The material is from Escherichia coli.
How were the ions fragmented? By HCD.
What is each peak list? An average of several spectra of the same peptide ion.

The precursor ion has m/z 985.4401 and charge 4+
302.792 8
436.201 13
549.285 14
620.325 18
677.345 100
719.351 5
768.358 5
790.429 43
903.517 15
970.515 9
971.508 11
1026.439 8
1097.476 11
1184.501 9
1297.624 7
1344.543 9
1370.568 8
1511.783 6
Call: NGLHSVC(cam)EEASC(cam)PN(deam)LAEC(cam)FNHGTATFMILGAIC(cam)TR
Probability correct: 45%
Alternative assignments: NGLHSVC(cam)EEASC(cam)PNLAEC(cam)FN(deam)HGTATFMILGAIC(cam)TR 40%
Assignments (first sequence):
302.792 8 (unknown)
436.201 13 (y3)
549.285 14 (y4)
620.325 18 (y5)
677.345 100 (y6)
719.351 5 (unknown)
768.358 5 (b7)
790.429 43 (y7)
903.517 15 (y8)
970.515 9 (unknown)
971.508 11 (unknown)
1026.439 8 (b9)
1097.476 11 (b10)
1184.501 9 (b11)
1297.624 7 (unknown)
1344.543 9 (b12)
1370.568 8 (b25-18^2+)
1511.783 6 (y14)